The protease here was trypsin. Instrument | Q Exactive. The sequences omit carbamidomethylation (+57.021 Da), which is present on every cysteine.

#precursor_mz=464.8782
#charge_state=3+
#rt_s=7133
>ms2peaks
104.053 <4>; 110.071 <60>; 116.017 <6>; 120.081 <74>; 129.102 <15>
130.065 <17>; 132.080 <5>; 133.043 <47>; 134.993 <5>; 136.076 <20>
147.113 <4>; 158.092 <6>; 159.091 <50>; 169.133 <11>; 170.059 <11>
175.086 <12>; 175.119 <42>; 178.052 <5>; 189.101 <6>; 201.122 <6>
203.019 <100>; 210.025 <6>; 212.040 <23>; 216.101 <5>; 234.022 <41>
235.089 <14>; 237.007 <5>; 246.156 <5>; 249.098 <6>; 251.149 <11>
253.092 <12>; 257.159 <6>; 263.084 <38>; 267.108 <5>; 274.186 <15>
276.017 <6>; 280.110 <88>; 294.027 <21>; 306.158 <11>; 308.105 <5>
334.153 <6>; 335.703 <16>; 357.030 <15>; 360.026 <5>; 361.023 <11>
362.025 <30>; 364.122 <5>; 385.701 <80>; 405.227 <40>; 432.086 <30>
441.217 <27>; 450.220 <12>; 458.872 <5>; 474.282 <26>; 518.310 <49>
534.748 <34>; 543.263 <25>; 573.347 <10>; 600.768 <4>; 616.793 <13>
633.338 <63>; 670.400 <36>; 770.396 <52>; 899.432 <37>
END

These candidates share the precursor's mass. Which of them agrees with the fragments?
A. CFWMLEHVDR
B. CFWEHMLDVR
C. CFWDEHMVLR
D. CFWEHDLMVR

(D)

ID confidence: firm
Fragment annotation:
175.119,y1
274.186,y2
405.227,y3
518.310,y4
633.338,y5
770.396,y6
385.701,y6^2+
899.432,y7
450.220,y7^2+
543.263,y8^2+
616.793,y9^2+
308.105,b2
158.092,y1-NH3
257.159,y2-NH3
251.149,y4-NH3^2+
441.217,y7-H2O^2+
534.748,y8-NH3^2+
133.043,a1
280.110,a2
458.872,parent-H2O^3+
249.098,int EH-H2O
253.092,int HD
267.108,int EH
306.158,int FW-CO
334.153,int FW
104.053,imm M
110.071,imm H
120.081,imm F
159.091,imm W